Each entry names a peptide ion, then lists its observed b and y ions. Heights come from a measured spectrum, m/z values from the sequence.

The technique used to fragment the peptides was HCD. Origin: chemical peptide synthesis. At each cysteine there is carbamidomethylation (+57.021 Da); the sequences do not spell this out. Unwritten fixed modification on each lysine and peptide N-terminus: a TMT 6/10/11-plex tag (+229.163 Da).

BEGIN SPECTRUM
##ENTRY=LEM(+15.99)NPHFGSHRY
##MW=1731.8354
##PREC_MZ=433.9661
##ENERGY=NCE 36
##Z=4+
182.081|7 [y1]
238.124|12 [y3++]
281.640|7 [y4++]
301.812|6 [y7+++]
310.151|5 [y5++]
334.163|9 [y8+++]
338.182|16 [y2]
343.254|80 [b1]
383.685|14 [y6++]
452.215|32 [y7++]
472.297|89 [b2]
475.241|19 [y3]
500.741|10 [y8++]
562.273|14 [y4]
619.295|76 [y5]
733.375|8 [b4]
766.363|100 [y6]
903.422|13 [y7]
1000.475|6 [y8]
END SPECTRUM

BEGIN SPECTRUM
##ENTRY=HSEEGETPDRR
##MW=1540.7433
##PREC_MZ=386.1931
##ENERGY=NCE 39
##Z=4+
166.114|73 [y2++]
175.119|68 [y1]
184.118|59 [b1++]
227.634|33 [b2++]
272.154|29 [y4++]
292.156|21 [b3++]
322.677|43 [y5++]
331.220|30 [y2]
367.229|100 [b1]
385.188|12 [b5++]
387.199|18 [y6++]
415.709|47 [y7++]
454.261|30 [b2]
480.231|39 [y8++]
544.752|7 [y9++]
583.304|13 [b3]
588.268|9 [y10++]
712.346|7 [b4]
END SPECTRUM

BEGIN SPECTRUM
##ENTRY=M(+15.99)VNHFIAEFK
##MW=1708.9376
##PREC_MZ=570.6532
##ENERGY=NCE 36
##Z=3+
364.192|100 [b4++]
376.276|27 [y1]
377.206|3 [b1]
437.726|33 [b5++]
476.274|5 [b2]
494.268|7 [b6++]
523.344|42 [y2]
529.786|4 [b7++]
590.317|36 [b3]
594.308|2 [b8++]
652.387|35 [y3]
723.424|88 [y4]
727.376|32 [b4]
836.508|47 [y5]
874.444|1 [b5]
983.576|11 [y6]
END SPECTRUM

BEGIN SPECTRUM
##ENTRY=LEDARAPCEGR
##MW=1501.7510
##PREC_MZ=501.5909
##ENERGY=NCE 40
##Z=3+
175.119|40 [y1]
232.140|32 [y2]
309.637|15 [y5++]
343.254|16 [b1]
345.155|3 [y6++]
407.735|12 [b5++]
423.206|4 [y7++]
443.253|5 [b6++]
458.725|100 [y8++]
472.297|20 [b2]
516.238|5 [y9++]
521.214|15 [y4]
571.795|10 [b8++]
580.759|2 [y10++]
587.324|85 [b3]
618.266|46 [y5]
636.316|4 [b9++]
658.361|13 [b4]
664.827|6 [b10++]
689.304|31 [y6]
END SPECTRUM

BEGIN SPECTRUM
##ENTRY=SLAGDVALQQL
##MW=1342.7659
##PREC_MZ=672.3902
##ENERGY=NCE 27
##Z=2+
132.102|2 [y1]
260.160|37 [y2]
388.219|16 [y3]
430.286|2 [b2]
501.303|7 [y4]
558.345|1 [b4]
572.340|3 [y5]
673.372|27 [b5]
772.440|33 [b6]
843.477|100 [b7]
956.561|68 [b8]
1084.620|44 [b9]
END SPECTRUM